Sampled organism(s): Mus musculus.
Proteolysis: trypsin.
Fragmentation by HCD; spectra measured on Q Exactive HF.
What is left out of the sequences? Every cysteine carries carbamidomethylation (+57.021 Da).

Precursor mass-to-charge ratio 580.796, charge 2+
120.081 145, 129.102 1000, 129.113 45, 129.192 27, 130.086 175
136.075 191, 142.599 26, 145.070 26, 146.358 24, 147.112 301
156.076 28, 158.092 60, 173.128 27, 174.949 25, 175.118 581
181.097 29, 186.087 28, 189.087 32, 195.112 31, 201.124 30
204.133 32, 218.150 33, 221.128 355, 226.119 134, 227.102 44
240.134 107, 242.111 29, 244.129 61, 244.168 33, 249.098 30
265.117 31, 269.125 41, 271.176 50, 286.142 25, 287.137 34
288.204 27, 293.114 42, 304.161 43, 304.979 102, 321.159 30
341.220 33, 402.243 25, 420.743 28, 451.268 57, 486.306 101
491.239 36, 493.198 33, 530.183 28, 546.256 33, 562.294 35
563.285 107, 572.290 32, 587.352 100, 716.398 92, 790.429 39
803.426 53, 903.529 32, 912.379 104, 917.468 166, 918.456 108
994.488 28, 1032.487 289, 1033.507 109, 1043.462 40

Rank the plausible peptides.
* KDNSETPLTR [95%]

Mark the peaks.
imm R 129.113; y1-NH3+ 158.092; y1+ 175.118; b2-H2O+ 226.119; b2-NH3+ 227.102; b2+ 244.129; y4+ 486.306; precursor-NH3++ 572.290; y5+ 587.352; y6+ 716.398; y7+ 803.426; y8+ 917.468; y9+ 1032.487

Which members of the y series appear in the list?
y1, y4, y5, y6, y7, y8 and y9.

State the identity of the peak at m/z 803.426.
m/z 803.426: y7+, the last 7 residues (SETPLTR), charge 1+.

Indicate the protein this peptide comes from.
Ladinin-1 (Lad1, P57016), residues 393 to 402.

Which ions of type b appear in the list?
b2.